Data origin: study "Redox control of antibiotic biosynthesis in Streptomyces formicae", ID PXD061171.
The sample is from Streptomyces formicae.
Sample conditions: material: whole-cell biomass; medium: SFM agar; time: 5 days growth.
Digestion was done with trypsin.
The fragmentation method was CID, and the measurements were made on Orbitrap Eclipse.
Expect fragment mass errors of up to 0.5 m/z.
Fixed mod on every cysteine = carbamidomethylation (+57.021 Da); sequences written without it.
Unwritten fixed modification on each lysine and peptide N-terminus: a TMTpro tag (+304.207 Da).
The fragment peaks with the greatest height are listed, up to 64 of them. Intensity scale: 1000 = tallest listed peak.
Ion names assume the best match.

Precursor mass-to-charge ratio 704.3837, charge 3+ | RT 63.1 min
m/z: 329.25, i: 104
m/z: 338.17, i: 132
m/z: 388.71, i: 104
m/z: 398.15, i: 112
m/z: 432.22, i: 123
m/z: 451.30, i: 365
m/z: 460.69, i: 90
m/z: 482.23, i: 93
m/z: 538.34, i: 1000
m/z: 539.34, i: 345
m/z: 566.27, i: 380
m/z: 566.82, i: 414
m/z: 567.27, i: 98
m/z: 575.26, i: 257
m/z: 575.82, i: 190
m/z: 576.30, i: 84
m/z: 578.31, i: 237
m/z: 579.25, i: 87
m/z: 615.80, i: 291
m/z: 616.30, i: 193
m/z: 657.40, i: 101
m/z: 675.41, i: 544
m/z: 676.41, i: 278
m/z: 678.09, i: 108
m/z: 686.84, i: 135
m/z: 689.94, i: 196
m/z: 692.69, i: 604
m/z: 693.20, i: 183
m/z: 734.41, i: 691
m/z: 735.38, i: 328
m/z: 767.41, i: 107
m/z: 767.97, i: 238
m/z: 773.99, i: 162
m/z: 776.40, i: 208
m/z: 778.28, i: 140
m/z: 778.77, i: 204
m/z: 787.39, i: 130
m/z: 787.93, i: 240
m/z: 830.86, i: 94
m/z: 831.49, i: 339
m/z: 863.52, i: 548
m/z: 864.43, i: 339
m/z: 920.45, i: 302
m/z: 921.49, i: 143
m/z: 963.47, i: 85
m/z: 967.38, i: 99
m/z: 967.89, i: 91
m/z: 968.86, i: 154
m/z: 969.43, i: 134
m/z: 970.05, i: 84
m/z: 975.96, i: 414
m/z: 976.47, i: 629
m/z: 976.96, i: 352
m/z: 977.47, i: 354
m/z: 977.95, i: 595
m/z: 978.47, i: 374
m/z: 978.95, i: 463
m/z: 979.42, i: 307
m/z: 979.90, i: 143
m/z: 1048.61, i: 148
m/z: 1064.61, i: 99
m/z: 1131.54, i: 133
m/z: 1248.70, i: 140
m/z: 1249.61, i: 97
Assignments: 451.30 y1 | 538.34 y2 | 675.41 y3 | 338.17 y3(2+) | 776.40 y4 | 388.71 y4(2+) | 863.52 y5 | 432.22 y5(2+) | 398.15 y8(3+) | 767.41 y11(2+) | 578.31 b3 | 734.41 b5 | 920.45 b6 | 1048.61 b7 | 575.26 b8(2+) | 1248.70 b9 | 787.39 b12(2+) | 830.86 b13(2+) | 657.40 y3-H2O | 1131.54 b8-H2O | 566.27 b8-H2O(2+) | 615.80 b9-H2O(2+) | 539.34 y2 isotope | 579.25 b3 isotope | 676.41 y3 isotope | 735.38 b5 isotope | 864.43 y5 isotope | 921.49 b6 isotope | 1249.61 b9 isotope
Top hit: SADGVWQTVSTHSK (confidence 0.99)
Elemental formula: C80[13C]14H149N21[15N]4O29
Calculated monoisotopic mass: 2110.1304 Da
Error: -0.5 ppm
Matched intensity: 49%
Bonds covered: 10 of 13
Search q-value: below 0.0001
From protein: Lipoprotein (KY5_4690c, A0A291QDR2)
Neutral mass: 2110.129 Da
Residues whose order the peaks leave open: S1-D3, G4-V5